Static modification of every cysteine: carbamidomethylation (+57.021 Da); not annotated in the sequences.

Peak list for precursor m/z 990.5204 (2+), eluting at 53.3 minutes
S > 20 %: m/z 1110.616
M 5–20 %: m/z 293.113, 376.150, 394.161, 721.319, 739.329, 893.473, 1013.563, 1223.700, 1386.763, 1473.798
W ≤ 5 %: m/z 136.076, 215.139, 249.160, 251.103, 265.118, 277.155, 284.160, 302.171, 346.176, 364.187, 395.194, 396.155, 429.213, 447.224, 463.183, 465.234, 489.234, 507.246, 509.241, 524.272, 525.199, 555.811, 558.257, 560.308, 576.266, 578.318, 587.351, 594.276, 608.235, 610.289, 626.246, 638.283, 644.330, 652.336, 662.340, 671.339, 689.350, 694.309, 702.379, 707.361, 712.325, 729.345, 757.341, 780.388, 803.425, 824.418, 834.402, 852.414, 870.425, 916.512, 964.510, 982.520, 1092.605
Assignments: 136.076 (imm. Y) | 215.139 (int TL) | 249.160 (int YL-CO) | 251.103 (int SY) | 265.118 (a2+) | 277.155 (int YL) | 284.160 (int TLS-H2O) | 293.113 (b2+) | 302.171 (int TLS) | 346.176 (int LSY-H2O) | 364.187 (int LSY) | 376.150 (b3-H2O+) | 394.161 (b3+) | 465.234 (int TLSY) | 489.234 (b4-H2O+) | 507.246 (b4+) | 524.272 (int PPLTD) | 555.811 (y10++) | 576.266 (b5-H2O+) | 587.351 (y5+) | 594.276 (b5+) | 702.379 (y6+) | 729.345 (a6+) | 739.329 (b6-H2O+) | 757.341 (b6+) | 803.425 (y7+) | 852.414 (b7-H2O+) | 870.425 (b7+) | 916.512 (y8+) | 1013.563 (y9+) | 1092.605 (y10-H2O+) | 1110.616 (y10+) | 1223.700 (y11+) | 1386.763 (y12+) | 1473.798 (y13+)
Proposed sequence: YETLSYLPPLTDQQIAK (very strong, 99%)
Calculated mass: 1979.0252 Da | Precursor error: +0.5 ppm | Share of listed intensity explained: 78% | Cleavages seen: 11 of 16 | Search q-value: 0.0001 | Observed mass: 1979.026 Da | Order not shown by the fragments: Y1-E2, Q13-K17

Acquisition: Organism: Synechocystis sp. PCC 6803 substr. GT-I. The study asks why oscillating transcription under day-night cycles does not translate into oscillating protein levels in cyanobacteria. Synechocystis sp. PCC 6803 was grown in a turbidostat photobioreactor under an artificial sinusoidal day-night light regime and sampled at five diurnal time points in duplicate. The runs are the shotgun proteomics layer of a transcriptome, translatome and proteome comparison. Experimental condition: strain: PCC 6803 substrain GT-I; material: cells; medium: BG-11; setting: turbidostat photobioreactor, artificial day-night light regime, 7% CO2. Proteolysis was carried out with trypsin. The measurements used Q Exactive HF as the mass spectrometer and HCD for fragmentation.